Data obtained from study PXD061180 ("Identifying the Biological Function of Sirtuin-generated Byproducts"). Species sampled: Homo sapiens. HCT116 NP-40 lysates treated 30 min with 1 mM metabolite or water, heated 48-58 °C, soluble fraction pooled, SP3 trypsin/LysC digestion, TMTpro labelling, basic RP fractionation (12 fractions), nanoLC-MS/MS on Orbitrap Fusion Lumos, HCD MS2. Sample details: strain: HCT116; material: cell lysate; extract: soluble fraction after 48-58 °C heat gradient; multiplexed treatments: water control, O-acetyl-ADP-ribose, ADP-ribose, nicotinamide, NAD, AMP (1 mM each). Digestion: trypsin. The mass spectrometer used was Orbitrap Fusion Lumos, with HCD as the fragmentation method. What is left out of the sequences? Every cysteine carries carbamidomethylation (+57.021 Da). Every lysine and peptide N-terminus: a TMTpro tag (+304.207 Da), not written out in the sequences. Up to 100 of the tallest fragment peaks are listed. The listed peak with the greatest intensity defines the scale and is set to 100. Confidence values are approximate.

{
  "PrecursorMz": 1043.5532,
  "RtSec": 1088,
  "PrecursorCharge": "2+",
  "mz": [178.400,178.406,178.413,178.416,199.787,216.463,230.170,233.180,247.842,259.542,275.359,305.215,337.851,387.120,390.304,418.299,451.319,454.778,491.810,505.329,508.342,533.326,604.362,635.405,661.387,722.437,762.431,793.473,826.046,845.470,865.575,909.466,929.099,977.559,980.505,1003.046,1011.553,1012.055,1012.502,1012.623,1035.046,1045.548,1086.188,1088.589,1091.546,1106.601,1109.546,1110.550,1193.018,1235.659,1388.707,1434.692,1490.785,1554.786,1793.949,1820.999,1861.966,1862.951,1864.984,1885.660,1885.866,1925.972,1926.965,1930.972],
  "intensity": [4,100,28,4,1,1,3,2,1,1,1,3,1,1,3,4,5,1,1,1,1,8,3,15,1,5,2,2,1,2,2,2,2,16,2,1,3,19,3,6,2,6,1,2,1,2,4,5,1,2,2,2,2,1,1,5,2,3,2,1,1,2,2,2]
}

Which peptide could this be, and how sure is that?
IDAGTM(ox)AEPSASPSK - very strong, 99%

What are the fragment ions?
{"tag ion": 305.215, "a1": 390.304, "b1": 418.299, "y1": 451.319, "a2": 505.329, "b2": 533.326, "b3": 604.362, "y3": 635.405, "b4": 661.387, "y4": 722.437, "b5": 762.431, "y5": 793.473, "b6-CH4SO": 845.470, "b6": 909.466, "y7": 977.559, "b7": 980.505, "p-CH4SO++": 1011.553, "p-NH3++": 1035.046, "b8-CH4SO": 1045.548, "y8-H2O": 1088.589, "b8-H2O": 1091.546, "y8": 1106.601, "b8": 1109.546, "b8 iso1": 1110.550}

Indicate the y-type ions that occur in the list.
y1, y3, y4, y5, y7 and y8.

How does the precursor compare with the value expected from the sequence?
Since the calculated m/z is 1043.5527, the error works out to +0.4 ppm.

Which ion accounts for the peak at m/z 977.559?
At m/z 977.559 the ion is y7, which denotes the last 7 residues (PSASPSK), charge 1+.